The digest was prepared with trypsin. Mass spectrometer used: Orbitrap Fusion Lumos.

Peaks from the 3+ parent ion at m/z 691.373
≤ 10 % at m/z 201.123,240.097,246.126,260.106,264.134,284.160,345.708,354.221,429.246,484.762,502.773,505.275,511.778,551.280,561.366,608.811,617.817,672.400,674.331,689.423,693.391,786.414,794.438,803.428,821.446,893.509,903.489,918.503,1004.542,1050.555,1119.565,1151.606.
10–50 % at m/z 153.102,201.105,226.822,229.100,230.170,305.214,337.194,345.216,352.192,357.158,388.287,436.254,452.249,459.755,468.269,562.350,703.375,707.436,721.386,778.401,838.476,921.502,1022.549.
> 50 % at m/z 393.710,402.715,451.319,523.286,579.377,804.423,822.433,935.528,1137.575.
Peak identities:
451.319 → y1
579.377 → y2
523.286 → b2
1137.575 → b8
822.433 → b5
804.423 → b5-H2O
935.528 → y5
707.436 → y3
468.269 → y5^2
721.386 → b4
436.254 → b1
357.158 → int. PMQ
562.350 → y2-NH3
703.375 → b4-H2O
921.502 → b6
838.476 → y4
201.105 → int. PM-CO
229.100 → int. PM
459.755 → y5-NH3^2
1022.549 → b7
305.214 → intact tag
689.423 → y3-H2O
505.275 → b2-H2O
1119.565 → b8-H2O
918.503 → y5-NH3
903.489 → b6-H2O
561.366 → y2-H2O
1050.555 → y6
794.438 → a5
260.106 → int. MQ
821.446 → y4-NH3
354.221 → y3^2
893.509 → a6
693.391 → a4
345.708 → y3-NH3^2
1004.542 → b7-H2O
1151.606 → y7
201.123 → int. TV
Match: [+304.2071]-MSPTTVTDPMQQK[+304.2071]
Match probability: 0.99
Mods: a TMTpro tag on the N-terminus and a TMTpro tag on K13
Elemental formula: C76[13C]14H152N18[15N]4O28S2
Share of listed intensity explained: 75%
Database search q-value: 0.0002
Order taken from the database: P3-T4